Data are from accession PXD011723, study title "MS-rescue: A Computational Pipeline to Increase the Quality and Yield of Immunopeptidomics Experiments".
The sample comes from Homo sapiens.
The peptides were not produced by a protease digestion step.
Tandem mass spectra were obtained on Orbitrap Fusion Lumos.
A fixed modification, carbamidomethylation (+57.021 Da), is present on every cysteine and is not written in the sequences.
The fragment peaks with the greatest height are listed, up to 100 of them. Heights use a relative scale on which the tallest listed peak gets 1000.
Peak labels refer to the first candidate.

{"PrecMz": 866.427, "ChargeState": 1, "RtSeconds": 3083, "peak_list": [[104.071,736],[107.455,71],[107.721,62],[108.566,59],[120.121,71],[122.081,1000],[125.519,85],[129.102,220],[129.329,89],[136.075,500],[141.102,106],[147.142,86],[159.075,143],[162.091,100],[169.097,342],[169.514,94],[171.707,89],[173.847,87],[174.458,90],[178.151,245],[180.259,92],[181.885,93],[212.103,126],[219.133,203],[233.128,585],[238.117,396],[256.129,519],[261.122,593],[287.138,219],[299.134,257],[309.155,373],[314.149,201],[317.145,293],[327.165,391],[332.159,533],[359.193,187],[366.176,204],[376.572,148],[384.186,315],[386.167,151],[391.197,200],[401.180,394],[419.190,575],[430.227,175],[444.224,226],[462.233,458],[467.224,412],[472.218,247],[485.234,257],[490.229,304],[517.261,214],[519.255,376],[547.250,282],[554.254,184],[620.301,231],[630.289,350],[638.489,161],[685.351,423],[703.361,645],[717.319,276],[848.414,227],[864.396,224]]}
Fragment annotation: 703.361: y8 | 261.122: b2 | 233.128: a2 | 419.190: b4 | 332.159: b3 | 256.129: int PAS | 136.075: imm Y | 462.233: a5 | 685.351: y8-18 | 238.117: int PAS-18 | 401.180: b4-18 | 327.165: int PASA | 519.255: a6 | 630.289: b7-18 | 384.186: int PASAG | 490.229: b5 | 317.145: int SAGT | 547.250: b6 | 717.319: b8-18 | 485.234: int PASAGT | 472.218: b5-18 | 848.414: prec-18 | 517.261: y6-18 | 219.133: y2 | 391.197: a4 | 359.193: y4-18 | 430.227: y5-18
Leading candidate: YPASAGTSL - confident, 99%
PTMs: none | Intensity explained: 58% | Bonds covered: 7 of 8 | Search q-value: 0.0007 | Protein match: Rhomboid domain-containing protein 2 (RHBDD2, Q6NTF9) | Taxon: Homo sapiens | Precursor neutral mass: 865.420 Da | Stretches of unproven order: S8-L9